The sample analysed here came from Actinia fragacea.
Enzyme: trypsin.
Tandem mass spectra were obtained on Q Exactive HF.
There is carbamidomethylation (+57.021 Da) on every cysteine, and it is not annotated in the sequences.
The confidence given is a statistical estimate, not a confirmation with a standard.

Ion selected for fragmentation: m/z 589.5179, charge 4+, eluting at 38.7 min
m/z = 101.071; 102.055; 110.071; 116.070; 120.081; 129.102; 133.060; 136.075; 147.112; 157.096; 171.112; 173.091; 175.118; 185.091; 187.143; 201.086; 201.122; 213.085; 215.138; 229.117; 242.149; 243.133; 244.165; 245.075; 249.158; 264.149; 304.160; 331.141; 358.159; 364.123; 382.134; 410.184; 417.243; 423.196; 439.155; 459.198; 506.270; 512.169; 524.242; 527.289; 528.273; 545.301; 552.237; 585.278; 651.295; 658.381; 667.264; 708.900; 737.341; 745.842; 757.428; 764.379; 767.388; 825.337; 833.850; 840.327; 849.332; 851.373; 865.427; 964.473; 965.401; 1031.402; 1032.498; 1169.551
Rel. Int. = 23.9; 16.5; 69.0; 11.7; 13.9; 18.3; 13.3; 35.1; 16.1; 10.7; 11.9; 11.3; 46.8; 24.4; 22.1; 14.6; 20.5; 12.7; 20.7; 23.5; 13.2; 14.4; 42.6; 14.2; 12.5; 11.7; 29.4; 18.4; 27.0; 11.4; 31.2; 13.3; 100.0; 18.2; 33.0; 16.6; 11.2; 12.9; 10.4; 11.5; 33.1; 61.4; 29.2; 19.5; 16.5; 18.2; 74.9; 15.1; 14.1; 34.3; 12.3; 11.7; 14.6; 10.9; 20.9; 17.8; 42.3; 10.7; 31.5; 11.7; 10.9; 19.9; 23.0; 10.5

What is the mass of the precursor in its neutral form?
2354.042 Da, i.e. (m/z − 1.00728) × 4.

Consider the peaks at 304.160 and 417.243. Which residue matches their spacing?
The gap amounts to 113.083; the matching residue is leucine or isoleucine (L/I) at residue mass 113.084.

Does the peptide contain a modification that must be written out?
No, none to report.

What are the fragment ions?
175.118: y1, 304.160: y2, 417.243: y3, 545.301: y4, 658.381: y5, 1032.498: y9, 1169.551: y10, 585.278: y10²⁺, 745.842: y13²⁺, 245.075: b2, 382.134: b3, 439.155: b4, 552.237: b5, 667.264: b6, 849.332: b16²⁺, 527.289: y4-H2O, 528.273: y4-NH3, 264.149: y4-H2O²⁺, 364.123: b3-H2O, 840.327: b16-H2O²⁺, 524.242: a5, 171.112: internal-GI, 185.091: internal-DP-CO, 201.122: internal-ID-CO, 213.085: internal-DP, 215.138: internal-LE-CO, 229.117: internal-ID, 242.149: internal-LQ, 243.133: internal-LE, 423.196: internal-HGID, 459.198: internal-GTYH, 101.071: immonium Q, 102.055: immonium E, 110.071: immonium H, 136.075: immonium Y

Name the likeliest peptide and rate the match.
DEHGIDPTGTYHGDSDLQLER (almost certain)

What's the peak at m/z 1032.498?
Peak at m/z 1032.498, assigned y9: the last 9 residues (GDSDLQLER), charge 1+.

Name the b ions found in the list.
b2, b3, b4, b5, b6 and b16.